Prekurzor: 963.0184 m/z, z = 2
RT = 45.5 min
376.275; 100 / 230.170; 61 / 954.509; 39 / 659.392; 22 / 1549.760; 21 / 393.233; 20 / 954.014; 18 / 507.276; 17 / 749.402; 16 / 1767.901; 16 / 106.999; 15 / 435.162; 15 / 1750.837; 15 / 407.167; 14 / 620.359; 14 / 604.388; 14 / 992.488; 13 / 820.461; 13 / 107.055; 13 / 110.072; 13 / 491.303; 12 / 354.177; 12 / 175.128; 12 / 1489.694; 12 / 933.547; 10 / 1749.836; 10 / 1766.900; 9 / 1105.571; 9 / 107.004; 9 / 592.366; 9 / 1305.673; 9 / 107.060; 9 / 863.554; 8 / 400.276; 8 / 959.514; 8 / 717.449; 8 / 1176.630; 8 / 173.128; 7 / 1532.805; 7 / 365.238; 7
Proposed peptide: (tmt)-YNIENELSELDK(tmt), 0.99
Chemical formula: C79[13C]8H139N17[15N]2O29; Calculated monoisotopic mass: 1924.0195 Da; Precursor mass error: +1.4 ppm; Explained intensity: 64%; Bond coverage: 9 of 11; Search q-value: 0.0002; Organism: Oceanidesulfovibrio marinus; Observed mass: 1924.022 Da; Stretches of unproven order: N5-E6, S8-E9
Assigned peaks:
cleaved tag	230.170
a1	365.238
y1	376.275
b1	393.233
y2	491.303
b2	507.276
a3	592.366
y3	604.388
b3	620.359
b4	749.402
y5	820.461
y6	933.547
p-H2O++	954.014
p-NH3++	954.509
b6	992.488
b7	1105.571
y8	1176.630
y9	1305.673
y11	1532.805
b11	1549.760

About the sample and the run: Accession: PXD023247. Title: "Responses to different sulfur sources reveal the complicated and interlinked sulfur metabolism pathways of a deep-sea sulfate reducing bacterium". The sample originates from Oceanidesulfovibrio marinus. Experimental condition: run type: fraction series; strain: CS1; material: cells. Digestion protease: trypsin. The fragmentation method was HCD, and the measurements were made on Q Exactive Plus.